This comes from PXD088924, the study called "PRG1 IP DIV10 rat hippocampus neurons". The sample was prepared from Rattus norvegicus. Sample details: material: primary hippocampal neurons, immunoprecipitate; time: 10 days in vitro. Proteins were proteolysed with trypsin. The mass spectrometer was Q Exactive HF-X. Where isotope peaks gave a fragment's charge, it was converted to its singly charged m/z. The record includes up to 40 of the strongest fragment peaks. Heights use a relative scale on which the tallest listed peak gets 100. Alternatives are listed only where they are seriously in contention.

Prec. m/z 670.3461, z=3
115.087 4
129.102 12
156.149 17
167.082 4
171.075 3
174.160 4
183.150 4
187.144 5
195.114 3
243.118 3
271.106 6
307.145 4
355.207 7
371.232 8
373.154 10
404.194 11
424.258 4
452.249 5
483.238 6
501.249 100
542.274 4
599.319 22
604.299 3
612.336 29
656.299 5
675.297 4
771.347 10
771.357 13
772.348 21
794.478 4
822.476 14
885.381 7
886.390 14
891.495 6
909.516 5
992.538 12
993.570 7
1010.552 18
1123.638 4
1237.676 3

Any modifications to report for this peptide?
Yes, this peptide carries propionamide on C14 and carbamidomethylation on C17.

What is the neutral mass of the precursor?
With 1.00728 as the proton mass, (m/z − 1.00728) × 3 = 2008.016 Da.

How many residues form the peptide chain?
18 residues long.

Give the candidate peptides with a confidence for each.
KLEPSGPISTINPC[Propionamide]PPC[Carbamidomethyl]K (prob. 90%)

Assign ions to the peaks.
129.102 is y1-H2O; 195.114 is internal PP; 307.145 is y2; 371.232 is b3; 404.194 is y3; 452.249 is internal PSGPI; 483.238 is y4-H2O; 501.249 is y4; 612.336 is b6; 675.297 is y5; 772.348 is y6; 794.478 is a8; 822.476 is b8; 886.390 is y7; 891.495 is b9-H2O; 909.516 is b9; 992.538 is b10-H2O; 1010.552 is b10; 1123.638 is b11; 1237.676 is b12

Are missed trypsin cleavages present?
Cleavage did not occur after K1; the total is 1.

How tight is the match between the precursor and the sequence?
Theoretical m/z = 670.3447, thus error = +2.1 ppm.

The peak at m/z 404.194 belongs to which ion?
That peak, m/z 404.194, is y3: the last 3 residues (PCK), charge 1+.

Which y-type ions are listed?
y2, y3, y4, y5, y6 and y7.